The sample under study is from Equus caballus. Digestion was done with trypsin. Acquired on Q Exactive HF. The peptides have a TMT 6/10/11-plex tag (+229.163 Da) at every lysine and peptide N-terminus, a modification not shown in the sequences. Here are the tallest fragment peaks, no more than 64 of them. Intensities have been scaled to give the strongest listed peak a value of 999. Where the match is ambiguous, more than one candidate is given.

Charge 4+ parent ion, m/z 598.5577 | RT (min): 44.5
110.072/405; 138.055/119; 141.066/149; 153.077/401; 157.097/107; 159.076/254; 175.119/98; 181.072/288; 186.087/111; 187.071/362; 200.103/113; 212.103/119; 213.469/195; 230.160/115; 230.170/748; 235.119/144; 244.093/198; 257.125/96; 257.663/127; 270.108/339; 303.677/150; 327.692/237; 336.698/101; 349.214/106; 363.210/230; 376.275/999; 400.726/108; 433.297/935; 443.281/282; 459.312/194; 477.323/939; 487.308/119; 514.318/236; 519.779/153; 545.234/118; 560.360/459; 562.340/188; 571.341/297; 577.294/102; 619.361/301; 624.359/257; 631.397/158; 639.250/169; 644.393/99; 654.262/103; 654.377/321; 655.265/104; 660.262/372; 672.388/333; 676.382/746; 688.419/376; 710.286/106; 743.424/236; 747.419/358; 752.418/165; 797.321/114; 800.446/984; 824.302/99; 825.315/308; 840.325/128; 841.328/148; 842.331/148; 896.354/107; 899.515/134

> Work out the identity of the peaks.
| m/z | ion |
|---|---|
| 376.275 | y1 +K |
| 433.297 | y2 +G |
| 562.340 | y3 +E |
| 619.361 | y4 +G |
| 676.382 | y5 +G |
| 747.419 | y6 +A |
| 443.281 | b3 +GGV |
| 514.318 | b4 +A |
| 571.341 | b5 +G |
| 672.388 | b6 +T |
| 743.424 | b7 +A |
| 800.446 | b8 +G |
| 899.515 | b9 +V |
| 654.377 | b6-H2O |
| 644.393 | a6 |
| 186.087 | AGG internal |
| 244.093 | GGE internal |
| 257.125 | QAG internal |
| 230.170 | whole tag |

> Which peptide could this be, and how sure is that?
  GGVAGTAGVGETGTGDQAGGEGK (prob. 99%)

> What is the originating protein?
Myozenin 1 (MYOZ1, F6YGN8), residues 143 to 165.

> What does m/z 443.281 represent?
The annotation at m/z 443.281 is b3, which stands for the first 3 residues (GGV), charge 1+.

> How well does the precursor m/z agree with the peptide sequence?
Against the calculated m/z of 598.5593, the error is -2.6 ppm.

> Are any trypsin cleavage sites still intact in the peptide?
Zero.